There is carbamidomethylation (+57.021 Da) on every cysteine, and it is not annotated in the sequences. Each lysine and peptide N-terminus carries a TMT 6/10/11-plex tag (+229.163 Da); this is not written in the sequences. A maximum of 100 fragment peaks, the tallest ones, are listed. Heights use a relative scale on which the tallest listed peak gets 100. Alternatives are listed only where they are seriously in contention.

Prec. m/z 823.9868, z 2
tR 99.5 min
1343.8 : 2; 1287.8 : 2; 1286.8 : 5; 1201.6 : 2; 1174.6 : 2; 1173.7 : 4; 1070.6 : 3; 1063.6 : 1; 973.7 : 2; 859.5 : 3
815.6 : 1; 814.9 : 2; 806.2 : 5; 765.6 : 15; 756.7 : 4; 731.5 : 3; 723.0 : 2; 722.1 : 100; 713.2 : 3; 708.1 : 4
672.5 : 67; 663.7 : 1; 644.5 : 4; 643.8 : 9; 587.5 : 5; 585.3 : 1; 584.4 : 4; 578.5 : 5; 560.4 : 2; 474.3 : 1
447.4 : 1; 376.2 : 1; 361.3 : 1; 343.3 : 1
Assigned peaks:
* 474.3 = y5+
* 587.5 = y6+
* 584.4 = b3+
* 731.5 = b4+
* 859.5 = b5+
* 1173.7 = b8+
* 1343.8 = b10+
* 765.6 = b12++
* 643.8 = y12-H2O++ or b9++
* 585.3 = b3+ iso1
* 1174.6 = b8+ iso1
Sequence: LQLFQNSLLGVSV [0.90]
Mods: only the fixed ones
Monoisotopic mass: 1645.9606 Da
Explained intensity: 18%
Bond coverage: 7 of 12
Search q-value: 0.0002
Protein's organism: Synechococcus elongatus
Precursor neutral mass: 1645.959 Da
Stretches of unproven order: L1-L3, N6-S7, L9-G10, V11-S12

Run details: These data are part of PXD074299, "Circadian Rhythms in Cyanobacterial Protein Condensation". Species: Synechococcus elongatus PCC 7942 = FACHB-805. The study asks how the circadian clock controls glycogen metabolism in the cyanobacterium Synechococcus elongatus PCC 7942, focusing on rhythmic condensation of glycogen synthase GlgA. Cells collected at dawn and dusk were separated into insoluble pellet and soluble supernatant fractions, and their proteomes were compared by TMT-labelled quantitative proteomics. Sample conditions: strain: PCC 7942; time: dusk; extract: insoluble pellet fraction. Digestion was done with trypsin. Mass spectrometer Orbitrap Fusion Lumos, fragmentation CID. MS2 resolution: low (0.5 m/z tolerance).